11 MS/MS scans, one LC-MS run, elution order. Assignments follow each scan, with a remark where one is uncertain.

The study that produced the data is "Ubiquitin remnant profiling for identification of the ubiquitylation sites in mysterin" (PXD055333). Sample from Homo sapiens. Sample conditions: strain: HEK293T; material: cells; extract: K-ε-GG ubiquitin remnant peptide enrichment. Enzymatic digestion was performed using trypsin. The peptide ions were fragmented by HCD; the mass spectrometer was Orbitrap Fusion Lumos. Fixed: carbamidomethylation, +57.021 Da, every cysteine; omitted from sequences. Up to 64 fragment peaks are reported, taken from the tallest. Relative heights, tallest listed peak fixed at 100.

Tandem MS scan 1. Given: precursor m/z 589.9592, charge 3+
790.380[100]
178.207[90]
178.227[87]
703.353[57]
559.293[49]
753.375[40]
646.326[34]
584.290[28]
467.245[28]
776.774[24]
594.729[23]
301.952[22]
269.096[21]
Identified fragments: 790.380 (y8); 703.353 (y7); 559.293 (y5); 646.326 (y6); 584.290 (precursor-NH3+++)
Possible sequences:
  KDIESYK(+114.04)SGSGVNNR	fair, 65%
  K(+114.04)DIESYKSGSGVNNR	speculative, 25%
The peaks do not settle the modification site.
Observed mass: 1766.856 Da

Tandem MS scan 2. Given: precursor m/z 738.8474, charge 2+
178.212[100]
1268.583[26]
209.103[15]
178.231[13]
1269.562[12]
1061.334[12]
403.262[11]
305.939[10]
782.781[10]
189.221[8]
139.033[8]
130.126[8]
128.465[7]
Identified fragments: 1268.583 (y9); 209.103 (b2)
Possible sequences:
  HACSSIIK(+114.04)MCR	tentative, 60%
Observed mass: 1475.680 Da

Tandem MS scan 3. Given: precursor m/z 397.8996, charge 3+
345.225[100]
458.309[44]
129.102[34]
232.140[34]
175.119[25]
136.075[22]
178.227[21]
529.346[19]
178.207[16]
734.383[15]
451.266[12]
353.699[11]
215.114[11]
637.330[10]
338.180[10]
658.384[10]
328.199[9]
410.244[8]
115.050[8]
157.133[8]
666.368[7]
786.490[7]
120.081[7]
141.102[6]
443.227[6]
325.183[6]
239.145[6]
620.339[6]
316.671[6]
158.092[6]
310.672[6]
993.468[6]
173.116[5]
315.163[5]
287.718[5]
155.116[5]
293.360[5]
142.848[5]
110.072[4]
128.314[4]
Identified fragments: 345.225 (y3); 458.309 (y4); 232.140 (y2); 175.119 (y1); 136.075 (Imm-Y); 529.346 (y5); 734.383 (b5); 215.114 (y2-NH3); 658.384 (y6); 328.199 (y3-NH3); 443.227 (internal K(+114.04)EA); 158.092 (y1-NH3); 173.116 (y3++)
Possible sequences:
  KYK(+114.04)EALLGR	good, 90%
  K(+114.04)YKEALLGR	speculative, 10%
The peaks do not settle the modification site.
Observed mass: 1190.677 Da

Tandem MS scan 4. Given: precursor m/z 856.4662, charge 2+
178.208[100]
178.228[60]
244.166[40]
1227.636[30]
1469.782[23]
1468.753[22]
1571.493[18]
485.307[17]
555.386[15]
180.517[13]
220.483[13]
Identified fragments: 244.166 (y2); 1227.636 (b10); 1468.753 (b12); 485.307 (y4)
Possible sequences:
  RPK(+114.04)NFGIGQDIQPK	tentative, 60%
Observed mass: 1710.918 Da

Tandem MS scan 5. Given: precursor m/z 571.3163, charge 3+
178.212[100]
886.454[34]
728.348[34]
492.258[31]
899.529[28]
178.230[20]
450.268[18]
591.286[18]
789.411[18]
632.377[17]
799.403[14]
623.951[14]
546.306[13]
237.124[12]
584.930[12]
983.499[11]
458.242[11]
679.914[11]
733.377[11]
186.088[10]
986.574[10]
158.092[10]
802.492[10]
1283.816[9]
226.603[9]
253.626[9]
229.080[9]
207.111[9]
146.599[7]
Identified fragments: 899.529 (y8); 450.268 (y8++); 632.377 (y5); 186.088 (b2); 986.574 (y9); 158.092 (a2); 802.492 (y7)
Possible sequences:
  NAEAVLQSPGLSGK(+114.04)VK	fair, 75%
  NAEAVLQSPGLSGKVK(+114.04)	speculative, 10%
The peaks do not settle the modification site.
Observed mass: 1710.927 Da

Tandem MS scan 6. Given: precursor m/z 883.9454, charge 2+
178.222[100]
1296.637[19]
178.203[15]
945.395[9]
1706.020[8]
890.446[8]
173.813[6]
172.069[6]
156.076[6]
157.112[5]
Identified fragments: 1296.637 (y12); 890.446 (y8)
Possible sequences:
  DIK(+114.04)GSYVSIHSSGFR	tentative, 60%
Observed mass: 1765.876 Da

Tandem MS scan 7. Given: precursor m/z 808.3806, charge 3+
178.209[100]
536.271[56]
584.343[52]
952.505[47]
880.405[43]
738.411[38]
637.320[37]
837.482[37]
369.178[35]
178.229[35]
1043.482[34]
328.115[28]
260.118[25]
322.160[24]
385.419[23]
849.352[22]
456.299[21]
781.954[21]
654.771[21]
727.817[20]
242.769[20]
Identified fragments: 536.271 (y4); 584.343 (b4); 952.505 (b8); 880.405 (y7); 738.411 (b6); 637.320 (y5); 837.482 (b7); 369.178 (internal PGVD); 1043.482 (y8); 328.115 (internal DPD)
Possible sequences:
  VK(+114.04)IEPGVDPDDTYNETPYEK	good, 90%
Observed mass: 2422.120 Da

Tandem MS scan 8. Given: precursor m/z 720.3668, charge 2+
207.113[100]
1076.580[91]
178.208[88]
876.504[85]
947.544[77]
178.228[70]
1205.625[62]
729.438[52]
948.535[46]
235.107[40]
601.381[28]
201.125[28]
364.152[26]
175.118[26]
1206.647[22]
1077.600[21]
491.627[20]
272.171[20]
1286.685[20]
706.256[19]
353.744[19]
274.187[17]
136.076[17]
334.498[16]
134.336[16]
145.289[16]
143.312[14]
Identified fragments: 207.113 (a2); 1076.580 (y8); 876.504 (y6); 947.544 (y7); 1205.625 (y9); 729.438 (y5); 235.107 (b2); 601.381 (y4); 364.152 (b3); 175.118 (y1)
Possible sequences:
  SFEEAFQK(+114.04)ALR	firm, 99%
Observed mass: 1438.719 Da

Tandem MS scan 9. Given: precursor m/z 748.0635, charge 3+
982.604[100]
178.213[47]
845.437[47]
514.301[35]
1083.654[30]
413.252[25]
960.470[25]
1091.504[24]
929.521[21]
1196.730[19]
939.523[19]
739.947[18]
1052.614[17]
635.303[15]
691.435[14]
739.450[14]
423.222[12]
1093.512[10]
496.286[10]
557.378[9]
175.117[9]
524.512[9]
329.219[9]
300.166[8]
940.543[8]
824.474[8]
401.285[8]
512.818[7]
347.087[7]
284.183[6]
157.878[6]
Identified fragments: 845.437 (y9); 960.470 (y10); 1091.504 (y11); 939.523 (b8); 1052.614 (b9); 635.303 (y7); 423.222 (y9++); 496.286 (internal PK(+114.04)GV); 329.219 (b3)
Possible sequences:
  KISPK(+114.04)GVDIVMDPLGGSDTAK	fair, 75%
  K(+114.04)ISPKGVDIVMDPLGGSDTAK	speculative, 15%
The peaks do not settle the modification site.
Observed mass: 2241.169 Da

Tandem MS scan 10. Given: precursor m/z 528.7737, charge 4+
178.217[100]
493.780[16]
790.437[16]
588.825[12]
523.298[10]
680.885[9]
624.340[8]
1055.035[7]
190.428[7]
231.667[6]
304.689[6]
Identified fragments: 588.825 (y8++); 523.298 (y7++); 680.885 (y10++); 624.340 (y9++)
Possible sequences:
  ENTYPFLAMIMLK(+114.04)DRR	good, 90%
Observed mass: 2111.066 Da

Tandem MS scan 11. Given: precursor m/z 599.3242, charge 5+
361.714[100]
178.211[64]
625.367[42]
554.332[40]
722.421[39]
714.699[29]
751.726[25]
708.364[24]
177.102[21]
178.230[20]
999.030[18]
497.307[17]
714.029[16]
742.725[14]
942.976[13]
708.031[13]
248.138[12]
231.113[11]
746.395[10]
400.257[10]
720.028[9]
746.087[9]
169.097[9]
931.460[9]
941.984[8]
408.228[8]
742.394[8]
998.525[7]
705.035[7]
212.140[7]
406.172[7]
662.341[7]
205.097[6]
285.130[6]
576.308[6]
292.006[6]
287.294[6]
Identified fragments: 361.714 (y8++); 625.367 (y7); 554.332 (y6); 722.421 (y8); 497.307 (y5); 248.138 (a2); 400.257 (y4); 720.028 (b18+++); 169.097 (internal PA); 931.460 (b7-NH3); 408.228 (internal FFL); 406.172 (b3-NH3)
Possible sequences:
  QFFLQFHFKMEKPPAPPSLPAGPPGVK	tentative, 60%
Observed mass: 2991.585 Da